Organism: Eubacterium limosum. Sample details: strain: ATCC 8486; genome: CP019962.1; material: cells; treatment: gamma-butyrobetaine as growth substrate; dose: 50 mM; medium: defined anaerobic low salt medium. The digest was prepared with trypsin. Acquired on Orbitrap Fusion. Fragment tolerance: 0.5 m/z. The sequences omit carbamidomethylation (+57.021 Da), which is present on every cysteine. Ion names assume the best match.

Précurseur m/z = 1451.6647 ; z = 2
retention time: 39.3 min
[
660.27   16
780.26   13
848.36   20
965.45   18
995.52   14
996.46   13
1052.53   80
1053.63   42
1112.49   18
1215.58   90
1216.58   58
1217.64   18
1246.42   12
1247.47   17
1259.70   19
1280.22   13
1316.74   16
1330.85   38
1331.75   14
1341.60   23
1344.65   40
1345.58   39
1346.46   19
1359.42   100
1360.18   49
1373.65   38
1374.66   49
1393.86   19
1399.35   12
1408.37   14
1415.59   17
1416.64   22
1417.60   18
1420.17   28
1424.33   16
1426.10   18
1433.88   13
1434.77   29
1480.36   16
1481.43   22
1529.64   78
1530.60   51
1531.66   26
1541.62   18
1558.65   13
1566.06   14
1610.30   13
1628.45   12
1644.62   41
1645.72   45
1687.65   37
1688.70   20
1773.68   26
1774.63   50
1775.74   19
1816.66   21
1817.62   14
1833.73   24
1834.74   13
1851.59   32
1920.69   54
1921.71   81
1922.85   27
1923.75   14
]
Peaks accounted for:
660.27 → y6
848.36 → y8 +GM
995.52 → y9 +F
1052.53 → y10 +G
1215.58 → y11 +Y
1344.65 → y12 +E
1415.59 → y13 +A
1529.64 → y14 +N
1644.62 → y15 +D
1773.68 → y16 +E
1920.69 → y17 +F
1246.42 → y22++
1330.85 → y24++ +PA
1359.42 → y25++ +G
1373.65 → b13
1558.65 → b15 +NA
1687.65 → b16 +E
965.45 → b10-NH3
1112.49 → b11-NH3
1541.62 → b15-NH3
1833.73 → b17-NH3
1053.63 → y10 isotope
1216.58 → y11 isotope
1345.58 → y12 isotope
1530.60 → y14 isotope
1645.72 → y15 isotope
1688.70 → b16 isotope
1834.74 → b17-NH3 isotope
Proposed sequence: GQGPAWANSLFEDNAEYGFGMLQASNK (near certain, 99%)
Chemical formula: C128H184N34O42S; Monoisotopic mass: 2901.3028 Da; Precursor error: +4.1 ppm; Matched intensity: 57%; Bond coverage: 14 of 26; Species: Eubacterium limosum; Precursor neutral mass: 2901.315 Da; Residues whose order the peaks leave open: G1-Q2, P4-A5, W6-L10, G20-M21, L22-K27